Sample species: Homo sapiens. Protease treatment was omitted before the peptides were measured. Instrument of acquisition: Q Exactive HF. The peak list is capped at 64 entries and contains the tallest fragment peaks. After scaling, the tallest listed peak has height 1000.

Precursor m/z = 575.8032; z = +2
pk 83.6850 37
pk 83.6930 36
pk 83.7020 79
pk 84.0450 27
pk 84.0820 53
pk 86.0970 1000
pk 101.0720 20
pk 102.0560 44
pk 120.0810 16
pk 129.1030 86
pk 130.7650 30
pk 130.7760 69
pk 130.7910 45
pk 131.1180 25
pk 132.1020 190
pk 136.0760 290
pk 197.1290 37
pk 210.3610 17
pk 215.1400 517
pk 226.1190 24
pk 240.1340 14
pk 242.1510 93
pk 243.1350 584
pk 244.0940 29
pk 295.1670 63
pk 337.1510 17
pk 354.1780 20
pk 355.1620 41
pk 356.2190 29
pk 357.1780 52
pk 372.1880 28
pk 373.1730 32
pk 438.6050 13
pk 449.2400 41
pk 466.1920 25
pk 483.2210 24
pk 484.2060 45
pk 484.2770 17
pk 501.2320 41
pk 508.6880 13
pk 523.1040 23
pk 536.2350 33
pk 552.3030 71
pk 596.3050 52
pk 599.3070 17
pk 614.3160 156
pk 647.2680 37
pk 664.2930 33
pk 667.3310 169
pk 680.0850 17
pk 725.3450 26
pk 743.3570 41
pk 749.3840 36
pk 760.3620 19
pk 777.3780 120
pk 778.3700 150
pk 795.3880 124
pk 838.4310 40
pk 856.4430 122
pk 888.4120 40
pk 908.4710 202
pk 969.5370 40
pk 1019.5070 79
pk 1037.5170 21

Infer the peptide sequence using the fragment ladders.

The precursor sits at m/z 575.8032 with charge 2+, so the neutral mass is 1149.592 Da.

Stepping through the y ions from the C-terminus, beginning from water plus a proton (19.018):
y1 132.1020: +113.0842 = L/I
y2 295.1670: +163.0650 = Y
y4 552.3030: +257.1360 = a gap that may be A + W, or E + K, or R + T (this step gives no order)
y5 667.3310: +115.0280 = D
y6 795.3880: +128.0570 = Q
y7 908.4710: +113.0830 = L/I
y8 1037.5170: +129.0460 = E
Beyond the last y ion, up to the whole peptide (MH+): 113.08 = L/I

Reading from the N-terminal end, the b series starts at a proton (1.007):
b2 243.1350: +242.1277 = a gap that may be E + L/I, or K + N (this step gives no order)
b3 356.2190: +113.0840 = L/I
b4 484.2770: +128.0580 = Q
b5 599.3070: +115.0300 = D
b7 856.4430: +257.1360 = a gap that may be A + W, or E + K, or R + T (this step gives no order)
b8 1019.5070: +163.0640 = Y
MH+ less water exceeds the last b ion by 113.08, corresponding to L/I

Result: LELQD(257.1360 Da)YL, incomplete where a mass is shown. Leu and Ile weigh the same, so both are written L.

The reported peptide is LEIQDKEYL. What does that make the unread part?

Gap 257.1360 -> KE (257.138)
Total: 1149.592 Da calculated, 1149.592 Da from the precursor.

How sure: near certain
Ions assigned:
m/z 84.0450: Imm-E-H2O
m/z 84.0820: Imm-K-NH3
m/z 86.0970: Imm-L/I
m/z 101.0720: Imm-Q
m/z 102.0560: Imm-E
m/z 132.1020: y1
m/z 136.0760: Imm-Y
m/z 215.1400: a2
m/z 242.1510: int(IQ)
m/z 243.1350: b2
m/z 244.0940: int(QD)
m/z 295.1670: y2
m/z 355.1620: int(DKE-H2O)
m/z 356.2190: b3
m/z 357.1780: int(IQD)
m/z 372.1880: int(QDK)
m/z 373.1730: int(DKE)
m/z 484.2770: b4
m/z 501.2320: int(QDKE)
m/z 536.2350: int(DKEY)
m/z 552.3030: y4
m/z 599.3070: b5
m/z 667.3310: y5
m/z 777.3780: y6-H2O
m/z 778.3700: y6-NH3
m/z 795.3880: y6
m/z 838.4310: b7-H2O
m/z 856.4430: b7
m/z 908.4710: y7
m/z 1019.5070: b8
m/z 1037.5170: y8